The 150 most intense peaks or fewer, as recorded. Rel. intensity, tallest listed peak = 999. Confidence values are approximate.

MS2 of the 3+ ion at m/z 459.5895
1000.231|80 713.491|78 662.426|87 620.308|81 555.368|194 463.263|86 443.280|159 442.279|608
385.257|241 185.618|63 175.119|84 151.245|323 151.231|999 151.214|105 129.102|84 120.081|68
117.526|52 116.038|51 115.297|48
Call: EGSVKSFSLGPLR
Chance of being right: 90%
Other contenders: none
Mass error: +0.5 ppm
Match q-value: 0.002
Taxon: Homo sapiens
Stretches of unproven order: E1-S8, P11-L12
Annotated peaks: 120.081 is Imm-F, 175.119 is y1, 385.257 is y3, 442.279 is y4, 443.280 is y4 isotope, 555.368 is y5

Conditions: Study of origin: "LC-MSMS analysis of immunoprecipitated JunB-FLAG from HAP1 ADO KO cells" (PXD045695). The sample material stems from Homo sapiens. Sample conditions: strain: HAP1; material: cells; genotype: ADO knockout, transfected with JUNB-FLAG plasmid; health: chronic myelogenous leukemia derived cell line; treatment: non-targeting control siRNA; dose: 25 nM siRNA; medium: IMDM; extract: JUNB-FLAG immunoprecipitation (Flag-Trap), Arg-C digest. Instrument used: Orbitrap Eclipse. Fragmentation used: HCD.